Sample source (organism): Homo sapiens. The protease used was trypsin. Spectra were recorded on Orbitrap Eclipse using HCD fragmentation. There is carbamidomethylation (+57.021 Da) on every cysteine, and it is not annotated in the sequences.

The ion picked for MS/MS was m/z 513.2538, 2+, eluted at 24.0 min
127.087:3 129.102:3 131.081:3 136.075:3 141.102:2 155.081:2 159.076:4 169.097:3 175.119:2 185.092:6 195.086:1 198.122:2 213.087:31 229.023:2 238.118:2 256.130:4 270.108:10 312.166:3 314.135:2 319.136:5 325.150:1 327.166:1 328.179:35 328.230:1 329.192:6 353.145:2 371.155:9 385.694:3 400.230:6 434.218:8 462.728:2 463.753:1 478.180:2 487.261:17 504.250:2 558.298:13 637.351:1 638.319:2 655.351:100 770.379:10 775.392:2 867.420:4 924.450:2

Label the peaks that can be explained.
m/z 127.087: GP-CO internal
m/z 131.081: a2
m/z 141.102: PA-CO internal
m/z 155.081: GP internal
m/z 159.076: b2
m/z 169.097: PA internal
m/z 175.119: y1
m/z 185.092: PD-CO internal
m/z 213.087: PD internal
m/z 238.118: b3-H2O
m/z 256.130: b3
m/z 270.108: GPD internal
m/z 312.166: y3-NH3
m/z 327.166: PASA internal
m/z 328.179: y7^2
m/z 329.192: y3
m/z 353.145: b4-H2O
m/z 371.155: b4
m/z 385.694: y8^2
m/z 400.230: y4
m/z 434.218: y9^2
m/z 462.728: y10^2
m/z 487.261: y5
m/z 504.250: prec-H2O^2
m/z 558.298: y6
m/z 638.319: y7-NH3
m/z 655.351: y7
m/z 770.379: y8
m/z 924.450: y10

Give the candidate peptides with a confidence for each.
TGPDPASAPGR
How sure: 99%
Runners-up: none in contention

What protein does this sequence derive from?
Rabphilin-3A (RPH3A, Q9Y2J0), residues 216 to 226.